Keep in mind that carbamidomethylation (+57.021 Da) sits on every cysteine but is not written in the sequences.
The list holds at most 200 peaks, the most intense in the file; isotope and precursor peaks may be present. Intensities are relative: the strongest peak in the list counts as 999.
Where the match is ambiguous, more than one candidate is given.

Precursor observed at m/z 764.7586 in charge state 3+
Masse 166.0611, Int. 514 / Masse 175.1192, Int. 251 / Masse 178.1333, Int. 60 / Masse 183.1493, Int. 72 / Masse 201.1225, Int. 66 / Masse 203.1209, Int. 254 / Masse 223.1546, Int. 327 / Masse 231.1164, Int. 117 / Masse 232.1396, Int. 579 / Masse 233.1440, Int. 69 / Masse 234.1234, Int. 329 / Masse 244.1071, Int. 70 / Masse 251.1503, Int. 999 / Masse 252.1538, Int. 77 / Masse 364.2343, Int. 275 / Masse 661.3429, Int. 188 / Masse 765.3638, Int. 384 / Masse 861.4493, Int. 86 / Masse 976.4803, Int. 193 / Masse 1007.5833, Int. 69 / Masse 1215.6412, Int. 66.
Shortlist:
#1 IHLAYRPGVPLVDTVWKDGR - strong, 90%
Mods: none
Mass error: +0.0 ppm
Matched intensity: 63%
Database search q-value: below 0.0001
Explained peaks: 251.1503 [b2] | 232.1396 [y2] | 223.1546 [a2] | 364.2343 [b3] | 175.1192 [y1] | 976.4803 [y8] | 661.3429 [y5] | 861.4493 [y7] | 252.1538 [b2 iso1] | 1007.5833 [b9] | 233.1440 [y2 iso1] | 201.1225 [internal TV]

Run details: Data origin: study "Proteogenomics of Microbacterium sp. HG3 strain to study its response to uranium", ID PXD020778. The sample originates from Microbacterium sp. Recorded for this sample: strain: HG3. The enzyme used for digestion was trypsin. Measured on Q Exactive HF.